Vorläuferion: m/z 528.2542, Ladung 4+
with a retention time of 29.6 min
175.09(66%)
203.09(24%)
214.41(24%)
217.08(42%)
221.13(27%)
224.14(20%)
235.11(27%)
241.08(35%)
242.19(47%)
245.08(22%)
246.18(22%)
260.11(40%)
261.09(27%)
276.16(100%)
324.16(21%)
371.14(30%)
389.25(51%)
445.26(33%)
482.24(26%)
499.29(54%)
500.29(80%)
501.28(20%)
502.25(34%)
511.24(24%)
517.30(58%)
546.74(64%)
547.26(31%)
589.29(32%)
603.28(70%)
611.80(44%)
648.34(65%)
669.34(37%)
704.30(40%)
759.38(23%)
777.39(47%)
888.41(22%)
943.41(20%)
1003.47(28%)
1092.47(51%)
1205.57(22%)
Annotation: {"276.16": "y2 +KE", "389.25": "y3 +L", "517.30": "y4 +Q", "648.34": "y5 +M", "777.39": "y6 +E", "203.09": "b2 +AM", "704.30": "b6", "1092.47": "b9 +KME", "546.74": "b9(2+)", "1205.57": "b10 +I", "603.28": "b10(2+)", "499.29": "y4-18", "759.38": "y6-18", "888.41": "y7-17", "175.09": "a2", "217.08": "DE-28 internal", "242.19": "LK internal", "245.08": "DE internal", "260.11": "MQ internal", "261.09": "ME internal"}
Match: AMKDEEKMEIQEMQLKE, 75% or AMKDEEKMELQEMQLKE, 25%
The I/L forms fit the peaks equally well.
Neutral mass: 2108.988 Da

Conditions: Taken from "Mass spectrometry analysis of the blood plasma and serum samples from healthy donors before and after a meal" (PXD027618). This sample is of Homo sapiens origin. Sample conditions: material: blood serum; clinical group: healthy; extract: endogenous peptides (below 10 kDa ultrafiltrate, C18 desalted). Prep note: protease digestion skipped. The mass spectrometer used for acquisition was Q Exactive HF.